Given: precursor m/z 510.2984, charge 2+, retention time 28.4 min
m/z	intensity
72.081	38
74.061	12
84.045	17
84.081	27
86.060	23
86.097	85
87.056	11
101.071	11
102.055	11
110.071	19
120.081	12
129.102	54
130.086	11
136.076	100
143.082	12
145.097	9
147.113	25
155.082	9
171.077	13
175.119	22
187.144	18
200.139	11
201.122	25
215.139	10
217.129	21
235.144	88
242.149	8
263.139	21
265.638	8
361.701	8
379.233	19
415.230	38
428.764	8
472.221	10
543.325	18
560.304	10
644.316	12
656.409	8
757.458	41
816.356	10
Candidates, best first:
1) YVTIKPNGK - very high
Modifications: none | Formula: C47H78N12O13 | Error: +1.1 ppm | Explained intensity: 72% | Observed mass: 1018.582 Da | Order taken from the database: P6-G8
Labelled peaks: 72.081 = imm V, 74.061 = imm T, 84.081 = imm K-17, 86.097 = imm L/I, 87.056 = imm N, 129.102 = y1-18, 130.086 = y1-17, 136.076 = imm Y, 147.113 = y1, 187.144 = TI-28 internal, 201.122 = VT internal, 215.139 = TI internal, 235.144 = a2, 263.139 = b2, 379.233 = y7(2+), 415.230 = y4, 428.764 = y8(2+), 543.325 = y5, 656.409 = y6, 757.458 = y7

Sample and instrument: Proteolysis: trypsin. The mass spectrometer used was Q Exactive HF-X, with HCD as the fragmentation method.